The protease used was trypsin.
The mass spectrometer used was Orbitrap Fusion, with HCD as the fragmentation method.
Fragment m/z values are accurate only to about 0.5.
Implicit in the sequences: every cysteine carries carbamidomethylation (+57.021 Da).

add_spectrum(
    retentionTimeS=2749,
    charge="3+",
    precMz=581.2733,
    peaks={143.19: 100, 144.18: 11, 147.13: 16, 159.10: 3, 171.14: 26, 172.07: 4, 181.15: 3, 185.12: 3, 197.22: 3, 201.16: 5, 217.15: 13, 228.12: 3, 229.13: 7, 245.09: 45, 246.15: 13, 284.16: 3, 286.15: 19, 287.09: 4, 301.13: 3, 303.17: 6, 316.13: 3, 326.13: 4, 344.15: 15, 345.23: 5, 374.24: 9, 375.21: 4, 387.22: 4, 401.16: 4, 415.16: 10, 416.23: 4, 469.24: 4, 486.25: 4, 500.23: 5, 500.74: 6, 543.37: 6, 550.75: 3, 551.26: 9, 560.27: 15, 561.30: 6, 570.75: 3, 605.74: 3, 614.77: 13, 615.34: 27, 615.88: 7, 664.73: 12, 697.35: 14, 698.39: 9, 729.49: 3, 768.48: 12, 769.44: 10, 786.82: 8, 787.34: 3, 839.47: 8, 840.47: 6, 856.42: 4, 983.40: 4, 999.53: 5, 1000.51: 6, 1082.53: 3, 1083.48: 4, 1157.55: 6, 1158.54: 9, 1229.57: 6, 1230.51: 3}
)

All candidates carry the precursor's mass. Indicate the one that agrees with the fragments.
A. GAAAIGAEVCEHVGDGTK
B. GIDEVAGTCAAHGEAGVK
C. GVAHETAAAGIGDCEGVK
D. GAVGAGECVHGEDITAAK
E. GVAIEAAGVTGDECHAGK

B
How many b and y ions does each candidate match? 4 for A, 18 for B, 4 for C, 5 for D and 5 for E.

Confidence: very strong, 99%
Fragment matches: 143.19 -> a2, 147.13 -> y1, 171.14 -> b2, 229.13 -> y2-NH3, 246.15 -> y2, 286.15 -> b3, 303.17 -> y3, 374.24 -> y4, 415.16 -> b4, 500.23 -> y10 2+, 543.37 -> y6-NH3, 551.26 -> y11 2+, 560.27 -> y6, 561.30 -> y6 M+1, 614.77 -> y13 2+, 664.73 -> y14 2+, 697.35 -> y7, 768.48 -> y8, 786.82 -> y16 2+, 839.47 -> y9, 999.53 -> y10, 1082.53 -> y11-H2O, 1083.48 -> y11-NH3, 1157.55 -> y12